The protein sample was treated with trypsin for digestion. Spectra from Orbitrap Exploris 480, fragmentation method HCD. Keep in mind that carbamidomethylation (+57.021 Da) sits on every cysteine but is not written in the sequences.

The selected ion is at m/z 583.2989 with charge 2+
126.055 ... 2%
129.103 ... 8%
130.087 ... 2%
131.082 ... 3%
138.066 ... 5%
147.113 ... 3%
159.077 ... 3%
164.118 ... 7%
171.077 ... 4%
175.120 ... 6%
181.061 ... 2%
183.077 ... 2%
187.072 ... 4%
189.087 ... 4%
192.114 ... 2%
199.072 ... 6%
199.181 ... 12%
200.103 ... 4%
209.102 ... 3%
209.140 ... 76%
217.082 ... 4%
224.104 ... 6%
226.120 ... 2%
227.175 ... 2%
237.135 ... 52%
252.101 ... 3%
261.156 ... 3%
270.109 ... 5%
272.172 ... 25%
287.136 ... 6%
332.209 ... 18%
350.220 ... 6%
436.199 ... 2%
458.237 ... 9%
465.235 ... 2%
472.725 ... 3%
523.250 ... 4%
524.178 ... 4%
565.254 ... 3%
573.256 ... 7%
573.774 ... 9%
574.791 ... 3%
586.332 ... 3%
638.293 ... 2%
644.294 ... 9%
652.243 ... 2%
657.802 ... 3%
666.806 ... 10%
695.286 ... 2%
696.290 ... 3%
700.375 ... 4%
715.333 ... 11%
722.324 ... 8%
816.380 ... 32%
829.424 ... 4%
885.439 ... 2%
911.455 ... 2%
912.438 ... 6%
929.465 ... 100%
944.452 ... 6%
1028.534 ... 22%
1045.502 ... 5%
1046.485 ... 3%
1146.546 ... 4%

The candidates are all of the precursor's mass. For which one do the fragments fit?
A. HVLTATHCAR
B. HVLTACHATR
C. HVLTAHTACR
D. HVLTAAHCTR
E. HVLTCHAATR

Chosen: D (HVLTAAHCTR).

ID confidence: confident
Fragment annotation: 175.120 [y(1)]; 209.102 [AH internal]; 209.140 [a(2)]; 237.135 [b(2)]; 332.209 [b(3)-H2O]; 350.220 [b(3)]; 436.199 [y(3)]; 465.235 [y(8)^2]; 573.256 [y(4)]; 574.791 [prec-NH3^2]; 644.294 [y(5)]; 715.333 [y(6)]; 816.380 [y(7)]; 911.455 [y(8)-H2O]; 912.438 [y(8)-NH3]; 929.465 [y(8)]; 1028.534 [y(9)]
Probably co-isolated: ESAQGETTDENKGEPR, charge 3, m/z 583.26; its peaks: 217.082 [b(2)]; 272.172 [y(2)]; 458.237 [y(4)]; 586.332 [y(5)]; 700.375 [y(6)]; 829.424 [y(7)]; 944.452 [y(8)]; 1146.546 [y(10)]